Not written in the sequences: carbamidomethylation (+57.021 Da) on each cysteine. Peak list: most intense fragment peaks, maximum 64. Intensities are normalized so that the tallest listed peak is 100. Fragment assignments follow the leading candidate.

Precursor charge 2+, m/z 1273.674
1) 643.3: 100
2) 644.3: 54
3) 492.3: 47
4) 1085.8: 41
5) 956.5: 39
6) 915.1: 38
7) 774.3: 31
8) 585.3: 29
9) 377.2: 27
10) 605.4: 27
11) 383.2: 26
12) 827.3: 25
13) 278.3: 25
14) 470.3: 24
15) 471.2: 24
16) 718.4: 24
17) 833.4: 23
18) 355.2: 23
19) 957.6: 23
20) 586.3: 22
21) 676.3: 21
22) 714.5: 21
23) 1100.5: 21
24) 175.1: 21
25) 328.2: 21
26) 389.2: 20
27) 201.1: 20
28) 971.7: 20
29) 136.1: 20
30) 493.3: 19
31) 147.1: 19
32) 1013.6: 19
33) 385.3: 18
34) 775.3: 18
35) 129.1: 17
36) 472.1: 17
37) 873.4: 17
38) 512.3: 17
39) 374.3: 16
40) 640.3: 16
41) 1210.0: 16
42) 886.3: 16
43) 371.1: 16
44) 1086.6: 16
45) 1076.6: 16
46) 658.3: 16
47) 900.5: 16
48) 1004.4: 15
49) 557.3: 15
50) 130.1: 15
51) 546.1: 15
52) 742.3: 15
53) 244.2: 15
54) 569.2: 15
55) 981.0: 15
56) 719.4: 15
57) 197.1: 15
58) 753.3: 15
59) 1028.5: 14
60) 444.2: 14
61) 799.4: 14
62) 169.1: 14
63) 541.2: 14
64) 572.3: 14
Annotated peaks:
y4+	492.3
b20++	1085.8
b8+	956.5
b17++	915.1
b5+	585.3
y3+	377.2
y5+	605.4
b7+	827.3
y2+	278.3
b4+	470.3
y6+	718.4
y7+	833.4
b8+ isotope	957.6
b6+	714.5
b10+	1100.5
b2+	201.1
y4+ isotope	493.3
y1+	147.1
b9+	1013.6
y1-H2O+	129.1
y9+	1076.6
a5+	557.3
a7+	799.4
Putative peptide: SLLRDEIEGSGILSKDDIIDVMK
Confidence: 99%
Cleavages seen: 16 of 22
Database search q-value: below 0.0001
Order not shown by the fragments: S1-L2, L3-R4, G11-S14, K15-D16

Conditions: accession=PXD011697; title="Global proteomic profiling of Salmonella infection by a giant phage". Material from Salmonella phage SPN3US was analysed. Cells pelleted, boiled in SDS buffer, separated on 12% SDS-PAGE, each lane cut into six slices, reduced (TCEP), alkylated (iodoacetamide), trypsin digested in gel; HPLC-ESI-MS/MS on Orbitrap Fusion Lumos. Digestion protease: trypsin. Acquisition instrument: Orbitrap Fusion Lumos. Fragments were measured at unit resolution, so match them within 0.5 m/z.